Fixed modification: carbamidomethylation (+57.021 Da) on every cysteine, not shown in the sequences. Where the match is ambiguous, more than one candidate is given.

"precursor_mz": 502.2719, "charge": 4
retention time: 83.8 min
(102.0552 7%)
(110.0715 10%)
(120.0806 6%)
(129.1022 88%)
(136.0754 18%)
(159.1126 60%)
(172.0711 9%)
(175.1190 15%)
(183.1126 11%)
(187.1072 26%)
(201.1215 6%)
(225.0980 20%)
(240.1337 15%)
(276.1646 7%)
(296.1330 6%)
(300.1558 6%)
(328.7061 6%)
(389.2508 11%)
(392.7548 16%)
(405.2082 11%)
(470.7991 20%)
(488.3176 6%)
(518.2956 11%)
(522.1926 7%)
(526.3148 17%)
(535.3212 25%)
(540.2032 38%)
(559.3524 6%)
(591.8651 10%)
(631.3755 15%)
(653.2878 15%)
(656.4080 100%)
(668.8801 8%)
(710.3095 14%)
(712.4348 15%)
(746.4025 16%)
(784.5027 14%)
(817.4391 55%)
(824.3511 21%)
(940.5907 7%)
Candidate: SHAEDLGNLEGVKPAVLTR
Probability: 99%
Calculated monoisotopic mass: 2005.0593 Da
Cleavages seen: 15 of 18
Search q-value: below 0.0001
From protein: Band 3 anion transport protein (Slc4a1, P04919)
Location: 176-194
Taxon: Mus musculus
Measured neutral mass: 2005.058 Da
Order taken from the database: S1-H2, E4-D5, G11-V12
Peaks accounted for:
(102.0552 7%) (imm. E)
(110.0715 10%) (imm. H)
(120.0806 6%) (n/a)
(129.1022 88%) (n/a)
(136.0754 18%) (n/a)
(159.1126 60%) (n/a)
(172.0711 9%) (internal-GN)
(175.1190 15%) (y1)
(183.1126 11%) (n/a)
(187.1072 26%) (n/a)
(201.1215 6%) (n/a)
(225.0980 20%) (b2)
(240.1337 15%) (n/a)
(276.1646 7%) (y2)
(296.1330 6%) (b3)
(300.1558 6%) (internal-LEG)
(328.7061 6%) (y6 2+)
(389.2508 11%) (y3)
(392.7548 16%) (y7 2+)
(405.2082 11%) (n/a)
(470.7991 20%) (y9 2+)
(488.3176 6%) (y4)
(518.2956 11%) (n/a)
(522.1926 7%) (b5-H2O)
(526.3148 17%) (y10-H2O 2+)
(535.3212 25%) (y10 2+)
(540.2032 38%) (b5)
(559.3524 6%) (y5)
(591.8651 10%) (y11 2+)
(631.3755 15%) (n/a)
(653.2878 15%) (b6)
(656.4080 100%) (y6)
(668.8801 8%) (y13-NH3 2+)
(710.3095 14%) (b7)
(712.4348 15%) (n/a)
(746.4025 16%) (n/a)
(784.5027 14%) (y7)
(817.4391 55%) (n/a)
(824.3511 21%) (b8)
(940.5907 7%) (y9)

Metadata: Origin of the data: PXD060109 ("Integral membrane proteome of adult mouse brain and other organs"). Source organism: Mus musculus. Protein digestion was performed with trypsin.